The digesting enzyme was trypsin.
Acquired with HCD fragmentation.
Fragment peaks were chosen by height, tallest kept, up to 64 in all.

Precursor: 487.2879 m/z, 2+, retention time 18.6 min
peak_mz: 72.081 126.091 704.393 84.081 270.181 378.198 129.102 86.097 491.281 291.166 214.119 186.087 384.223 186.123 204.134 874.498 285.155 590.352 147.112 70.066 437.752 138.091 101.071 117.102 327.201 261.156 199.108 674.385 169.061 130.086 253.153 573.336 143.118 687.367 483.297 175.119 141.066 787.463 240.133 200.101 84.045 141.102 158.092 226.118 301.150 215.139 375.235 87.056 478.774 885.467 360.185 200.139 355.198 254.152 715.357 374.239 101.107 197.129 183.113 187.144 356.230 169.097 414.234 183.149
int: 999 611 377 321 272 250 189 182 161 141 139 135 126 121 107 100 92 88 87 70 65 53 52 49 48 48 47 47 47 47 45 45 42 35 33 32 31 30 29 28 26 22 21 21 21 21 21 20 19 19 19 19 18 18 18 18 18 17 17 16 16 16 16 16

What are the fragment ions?
147.112 y1 | 204.134 y2 | 291.166 y3 | 378.198 y4 | 491.281 y5 | 590.352 y6 | 704.393 y7 | 874.498 y8 | 437.752 y8++ | 270.181 b2 | 384.223 b3 | 483.297 b4 | 414.234 b8++ | 129.102 y1-H2O | 130.086 y1-NH3 | 186.123 y2-H2O | 360.185 y4-H2O | 687.367 y7-NH3 | 253.153 b2-NH3 | 356.230 a3 | 478.774 parent-NH3++ | 214.119 int(NV) | 285.155 int(K(ac)N) | 327.201 int(NVL) | 72.081 Imm-V | 84.081 Imm-K-NH3 | 86.097 Imm-L/I | 87.056 Imm-N | 101.107 Imm-K | 126.091 Imm-K(ac)-NH3 | 143.118 Imm-K(ac)

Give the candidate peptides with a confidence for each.
VK(ac)NVLSSGK (high)

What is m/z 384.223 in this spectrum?
m/z 384.223 is labelled b3, which refers to the first 3 residues (VKN), charge 1+.

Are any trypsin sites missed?
None were missed.

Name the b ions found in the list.
b2, b3, b4 and b8.